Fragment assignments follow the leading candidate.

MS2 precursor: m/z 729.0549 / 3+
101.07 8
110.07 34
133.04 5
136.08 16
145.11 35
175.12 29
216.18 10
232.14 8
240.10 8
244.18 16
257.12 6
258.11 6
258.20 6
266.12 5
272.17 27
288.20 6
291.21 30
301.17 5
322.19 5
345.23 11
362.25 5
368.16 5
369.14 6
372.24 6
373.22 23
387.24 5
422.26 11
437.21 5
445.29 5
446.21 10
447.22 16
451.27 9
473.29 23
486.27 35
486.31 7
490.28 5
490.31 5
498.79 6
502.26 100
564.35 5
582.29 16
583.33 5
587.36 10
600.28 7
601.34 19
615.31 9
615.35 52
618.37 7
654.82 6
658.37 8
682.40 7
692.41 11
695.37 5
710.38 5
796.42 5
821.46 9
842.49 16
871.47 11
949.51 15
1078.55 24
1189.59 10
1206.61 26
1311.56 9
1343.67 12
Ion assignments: 175.12 y1 +R; 288.20 y2 +L; 451.27 y3 +Y; 564.35 y4 +L; 692.41 y5 +Q; 821.46 y6 +E; 949.51 y7 +Q; 1078.55 y8 +E; 1206.61 y9 +Q; 1343.67 y10 +H; 232.14 b1 +[iTRAQ4plex]-S; 345.23 b2 +L; 473.29 b3 +Q; 601.34 b4 +Q; 842.49 b6 +QL; 490.28 b7^2 +H; 1189.59 y9-NH3; 583.33 b4-H2O; 445.29 a3; 101.07 imm Q; 110.07 imm H; 136.08 imm Y; 145.11 tag ion
Match: [iTRAQ4plex]-SLQQQLHQEQEQLYLR (prob. 0.99)
Mods: an iTRAQ 4-plex tag on the N-terminus
Error: +0.9 ppm
Share of listed intensity explained: 39%
Bonds covered: 14 of 15
Protein match: CDP-diacylglycerol--glycerol-3-phosphate 3-phosphatidyltransferase, mitochondrial (Pgs1, Q8BHF7)
Position in protein: 507-522
Organism: Mus musculus
Precursor neutral mass: 2184.143 Da

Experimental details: The sample was obtained from Mus musculus. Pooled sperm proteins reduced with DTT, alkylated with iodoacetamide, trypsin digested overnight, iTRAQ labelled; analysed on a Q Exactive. Conditions of this sample: material: sperm; itraq mix: Cmtm4 knockout and wild type. Proteins were digested with trypsin. The peptides were measured on Q Exactive.